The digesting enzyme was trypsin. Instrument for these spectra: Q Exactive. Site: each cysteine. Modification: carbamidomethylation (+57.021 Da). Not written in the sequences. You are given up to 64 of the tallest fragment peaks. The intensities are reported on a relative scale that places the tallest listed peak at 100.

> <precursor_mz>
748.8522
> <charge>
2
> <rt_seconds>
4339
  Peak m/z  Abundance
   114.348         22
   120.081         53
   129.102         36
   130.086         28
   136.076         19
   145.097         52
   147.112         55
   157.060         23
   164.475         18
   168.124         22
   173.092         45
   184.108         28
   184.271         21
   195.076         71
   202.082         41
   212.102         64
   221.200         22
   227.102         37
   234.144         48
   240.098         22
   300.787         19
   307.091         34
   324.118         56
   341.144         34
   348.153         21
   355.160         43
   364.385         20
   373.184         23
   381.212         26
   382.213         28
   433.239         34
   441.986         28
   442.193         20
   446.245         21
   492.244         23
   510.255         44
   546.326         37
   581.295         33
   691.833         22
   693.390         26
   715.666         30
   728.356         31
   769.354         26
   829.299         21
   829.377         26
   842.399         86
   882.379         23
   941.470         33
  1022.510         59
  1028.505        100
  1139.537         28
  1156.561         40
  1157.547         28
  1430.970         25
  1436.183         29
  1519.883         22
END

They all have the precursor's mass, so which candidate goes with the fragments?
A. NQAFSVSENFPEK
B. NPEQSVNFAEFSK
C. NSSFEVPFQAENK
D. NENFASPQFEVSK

B. b and y ions with a match: 2 for A, 14 for B, 3 for C and 3 for D.

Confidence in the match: secure, 99%
Annotation: imm(F) at 120.081 | y1-H2O at 129.102 | y1-NH3 at 130.086 | y1 at 147.112 | a2 at 184.108 | b2-NH3 at 195.076 | b2 at 212.102 | internal PE at 227.102 | y2 at 234.144 | b3-NH3 at 324.118 | b3 at 341.144 | internal FAE at 348.153 | internal PEQ at 355.160 | y3 at 381.212 | internal PEQS at 442.193 | y4-H2O at 492.244 | y4 at 510.255 | y5 at 581.295 | y12++ at 691.833 | y6 at 728.356 | b7 at 769.354 | y7 at 842.399 | y8 at 941.470 | y9 at 1028.505 | y10-NH3 at 1139.537 | y10 at 1156.561
Further peaks fit a co-eluting peptide: TASNVEEAFINTAK, 2+, precursor 747.87. Ions: b2 at 173.092 | y4 at 433.239 | y5 at 546.326 | y6 at 693.390 | y9 at 1022.510